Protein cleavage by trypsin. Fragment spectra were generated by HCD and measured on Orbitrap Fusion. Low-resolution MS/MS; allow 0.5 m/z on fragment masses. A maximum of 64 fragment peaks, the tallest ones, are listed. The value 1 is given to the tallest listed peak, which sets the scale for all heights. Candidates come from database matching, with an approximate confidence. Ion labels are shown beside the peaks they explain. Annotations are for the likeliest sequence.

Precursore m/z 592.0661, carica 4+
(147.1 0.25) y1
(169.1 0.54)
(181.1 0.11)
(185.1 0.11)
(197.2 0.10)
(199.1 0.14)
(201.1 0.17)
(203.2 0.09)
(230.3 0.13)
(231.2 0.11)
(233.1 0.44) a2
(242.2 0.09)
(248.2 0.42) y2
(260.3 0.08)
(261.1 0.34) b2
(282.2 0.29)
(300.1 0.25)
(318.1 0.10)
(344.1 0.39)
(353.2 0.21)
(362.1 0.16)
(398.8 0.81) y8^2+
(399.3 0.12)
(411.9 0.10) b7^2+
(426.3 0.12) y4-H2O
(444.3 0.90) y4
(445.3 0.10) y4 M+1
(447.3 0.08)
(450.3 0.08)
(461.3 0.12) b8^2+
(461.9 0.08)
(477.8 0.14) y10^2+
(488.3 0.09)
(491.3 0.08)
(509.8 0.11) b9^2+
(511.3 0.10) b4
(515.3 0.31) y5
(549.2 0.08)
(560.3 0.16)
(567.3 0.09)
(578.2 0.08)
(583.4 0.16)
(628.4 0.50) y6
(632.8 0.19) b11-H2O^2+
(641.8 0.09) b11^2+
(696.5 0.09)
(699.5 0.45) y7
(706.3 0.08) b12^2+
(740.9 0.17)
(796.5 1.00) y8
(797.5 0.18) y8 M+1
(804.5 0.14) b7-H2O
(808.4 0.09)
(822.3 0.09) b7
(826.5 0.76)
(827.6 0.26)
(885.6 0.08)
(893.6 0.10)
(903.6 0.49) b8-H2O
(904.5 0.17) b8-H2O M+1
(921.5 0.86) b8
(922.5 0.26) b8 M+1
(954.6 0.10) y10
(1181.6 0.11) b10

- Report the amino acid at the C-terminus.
  K, that is, lysine.

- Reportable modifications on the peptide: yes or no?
  None to report.

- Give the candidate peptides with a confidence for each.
  IFLHHSSVPYTESAPALAPVTK
ID confidence: secure, 99%